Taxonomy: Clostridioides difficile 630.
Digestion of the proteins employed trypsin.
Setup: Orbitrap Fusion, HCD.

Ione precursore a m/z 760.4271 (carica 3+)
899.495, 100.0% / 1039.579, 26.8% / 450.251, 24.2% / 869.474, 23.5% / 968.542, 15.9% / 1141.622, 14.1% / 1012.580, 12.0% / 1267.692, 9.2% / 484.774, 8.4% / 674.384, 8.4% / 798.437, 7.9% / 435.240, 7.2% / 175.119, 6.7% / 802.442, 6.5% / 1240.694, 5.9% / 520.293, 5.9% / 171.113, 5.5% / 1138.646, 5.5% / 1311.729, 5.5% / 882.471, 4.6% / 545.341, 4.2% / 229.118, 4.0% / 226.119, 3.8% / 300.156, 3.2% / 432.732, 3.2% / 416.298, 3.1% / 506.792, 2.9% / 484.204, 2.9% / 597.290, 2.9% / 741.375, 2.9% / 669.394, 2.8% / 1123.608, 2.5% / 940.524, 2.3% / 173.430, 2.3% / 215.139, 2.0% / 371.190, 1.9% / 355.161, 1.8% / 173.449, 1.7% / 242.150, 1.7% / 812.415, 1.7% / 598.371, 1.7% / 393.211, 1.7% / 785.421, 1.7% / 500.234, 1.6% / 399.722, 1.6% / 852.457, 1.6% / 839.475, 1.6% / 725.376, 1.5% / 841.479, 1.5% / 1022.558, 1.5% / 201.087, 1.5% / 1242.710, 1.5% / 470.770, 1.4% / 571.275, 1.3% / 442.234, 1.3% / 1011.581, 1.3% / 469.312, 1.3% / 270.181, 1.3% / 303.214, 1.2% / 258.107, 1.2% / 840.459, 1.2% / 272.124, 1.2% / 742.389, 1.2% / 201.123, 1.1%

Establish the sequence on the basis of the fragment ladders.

The precursor's neutral mass is 2278.259 Da, given m/z 760.4271 and charge 3+.

From a start of water plus a proton (19.018), the y ions read from the C-terminal end:
y1 175.119: +156.101 = R
y2 303.214: +128.095 = K
y3 416.298: +113.084 = L/I
y4 545.341: +129.043 = E
y5 674.384: +129.043 = E
y6 802.442: +128.058 = Q
y7 899.495: +97.053 = P
y8 1012.580: +113.085 = L/I
y9 1141.622: +129.042 = E
y10 1240.694: +99.072 = V
y11 1311.729: +71.035 = A
From the final y ion to the full peptide (MH+): 967.54 = an unread stretch

b series, reading in from the N-terminus, initial value a proton (1.007):
b? 469.312: +468.305 = an unread stretch
b? 669.394: +200.082 = a gap (could be A + E, in either order)
b? 798.437: +129.043 = E
b? 869.474: +71.037 = A
b? 968.542: +99.068 = V
b? 1039.579: +71.037 = A
b? 1138.646: +99.067 = V
b? 1267.692: +129.046 = E

These singly charged ions give only part of the sequence: <gap 468.305><gap 200.082>EAVAVELPQEELKR. Mass does not tell L from I, so L stands for either.

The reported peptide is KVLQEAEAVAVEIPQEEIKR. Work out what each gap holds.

The gap of 468.305 is KVLQ, calculated 468.306.
The gap of 200.082 is EA, calculated 200.080.
Total: 2278.253 Da calculated, 2278.259 Da from the precursor.

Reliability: confident, 99%
Labelled peaks:
y1: 175.119
y2: 303.214
y3: 416.298
y4: 545.341
y5: 674.384
y6: 802.442
y7: 899.495
y7++: 450.251
y8: 1012.580
y8++: 506.792
y9: 1141.622
y10: 1240.694
y11: 1311.729
b4: 469.312
b6: 669.394
b7: 798.437
b7++: 399.722
b8: 869.474
b8++: 435.240
b9: 968.542
b9++: 484.774
b10: 1039.579
b10++: 520.293
b11: 1138.646
b12: 1267.692
y6-NH3: 785.421
y6-NH3++: 393.211
y7-NH3: 882.471
y9-H2O: 1123.608
b10-NH3: 1022.558
a8: 841.479
a10: 1011.581
internal-AV: 171.113
internal-EA: 201.087
internal-VE-CO: 201.123
internal-PQ: 226.119
internal-VE: 229.118
internal-LQ: 242.150
internal-QE: 258.107
internal-VAV: 270.181
internal-AEA: 272.124
internal-EAV: 300.156
internal-PQE: 355.161
internal-LQE: 371.190
internal-PQEE: 484.204
internal-QEEI: 500.234
internal-PQEEI: 597.290